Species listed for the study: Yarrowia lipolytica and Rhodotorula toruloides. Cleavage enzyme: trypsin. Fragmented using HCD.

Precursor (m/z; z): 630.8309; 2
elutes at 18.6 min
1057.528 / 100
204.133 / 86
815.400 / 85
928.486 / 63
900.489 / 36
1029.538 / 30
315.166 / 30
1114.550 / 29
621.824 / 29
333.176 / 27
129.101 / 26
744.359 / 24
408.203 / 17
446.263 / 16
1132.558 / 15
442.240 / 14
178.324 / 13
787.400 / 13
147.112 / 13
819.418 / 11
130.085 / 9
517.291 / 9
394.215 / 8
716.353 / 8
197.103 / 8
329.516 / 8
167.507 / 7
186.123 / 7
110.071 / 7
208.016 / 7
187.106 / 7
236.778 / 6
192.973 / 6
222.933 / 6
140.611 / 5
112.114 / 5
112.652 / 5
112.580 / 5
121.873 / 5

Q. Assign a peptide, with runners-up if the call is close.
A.
#1 GRVESSGAALEGK (near certain)

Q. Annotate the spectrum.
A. 1057.528: b11 | 204.133: y2 | 815.400: b9 | 928.486: b10 | 900.489: a10 | 1029.538: y11-H2O | 315.166: y3-H2O | 1114.550: b12 | 621.824: prec-H2O 2+ | 333.176: y3 | 129.101: y1-H2O | 744.359: b8 | 408.203: b9 2+ | 446.263: y4 | 442.240: b4 | 787.400: a9 | 147.112: y1 | 819.418: y9 | 130.085: y1-NH3 | 517.291: y5 | 197.103: b2-NH3 | 186.123: y2-H2O | 187.106: y2-NH3

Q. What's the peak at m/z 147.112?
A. The identity of the m/z 147.112 peak is y1: the last residue (K), charge 1+.

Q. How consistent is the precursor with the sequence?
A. The calculated value is m/z 630.8308, and the resulting error is +0.2 ppm.

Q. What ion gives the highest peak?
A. For m/z 1057.528, the assignment is b11: the first 11 residues (GRVESSGAALE), charge 1+.

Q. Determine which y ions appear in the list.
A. y1, y2, y3, y4, y5 and y9.